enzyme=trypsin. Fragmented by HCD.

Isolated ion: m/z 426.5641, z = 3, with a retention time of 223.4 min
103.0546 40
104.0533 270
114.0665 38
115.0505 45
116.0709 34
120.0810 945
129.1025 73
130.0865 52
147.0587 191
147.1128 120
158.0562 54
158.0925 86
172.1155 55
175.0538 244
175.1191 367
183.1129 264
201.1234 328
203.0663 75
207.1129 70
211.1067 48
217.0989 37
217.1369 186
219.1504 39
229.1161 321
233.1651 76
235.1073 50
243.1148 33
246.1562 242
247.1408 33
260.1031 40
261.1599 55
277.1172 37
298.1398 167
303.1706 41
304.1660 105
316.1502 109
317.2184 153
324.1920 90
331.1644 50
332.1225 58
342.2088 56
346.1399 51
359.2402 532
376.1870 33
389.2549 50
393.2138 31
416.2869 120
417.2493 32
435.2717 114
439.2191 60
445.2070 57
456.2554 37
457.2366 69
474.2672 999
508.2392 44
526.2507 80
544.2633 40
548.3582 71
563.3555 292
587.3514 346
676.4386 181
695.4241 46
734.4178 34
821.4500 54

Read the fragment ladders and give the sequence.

Precursor m/z = 426.5641, charge = 3+, neutral mass = 1276.670 Da.

y-ion ladder, read starting at the C-terminus, from H2O plus a proton (19.018):
y1 175.1191: +156.1013 = R
y2 246.1562: +71.0371 = A
y3 359.2402: +113.0840 = L/I
y4 474.2672: +115.0270 = D
y5 587.3514: +113.0842 = L/I
y6 734.4178: +147.0664 = F
y7 821.4500: +87.0322 = S
Intact peptide (MH+) less the final y ion: 456.23 = an open gap

b ladder as read from the N-terminus, with a proton (1.007) as the base:
b2 229.1161: +228.1088 = a gap that may be D + L/I, or E + V, or M + P (this step gives no order)
b3 342.2088: +113.0927 = L/I
b4 457.2366: +115.0278 = D
b5 544.2633: +87.0267 = S

Combined: <gap 228.1088>LDSFLDLAR. These steps give only the mass of each gap. Read L as L or I.

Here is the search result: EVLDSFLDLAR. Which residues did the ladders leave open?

- EV: calculated 228.111, observed 228.1088
The whole peptide comes to 1276.666 Da, against 1276.670 measured.

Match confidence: confident, 99%
Peaks accounted for: 120.08 imm. F; 158.09 y(1)-NH3; 175.12 y(1); 201.12 a(2); 203.07 internal DS; 207.11 internal SF-CO; 211.11 b(2)-H2O; 217.10 internal SF-H2O; 229.12 b(2); 233.17 internal FL-CO; 235.11 internal SF; 246.16 y(2); 261.16 internal FL; 298.14 internal LDS-H2O; 316.15 internal LDS; 324.19 b(3)-H2O; 342.21 b(3); 359.24 y(3); 376.19 internal FLD; 439.22 b(4)-H2O; 456.26 y(4)-H2O; 457.24 b(4); 474.27 y(4); 526.25 b(5)-H2O; 544.26 b(5); 587.35 y(5); 734.42 y(6); 821.45 y(7)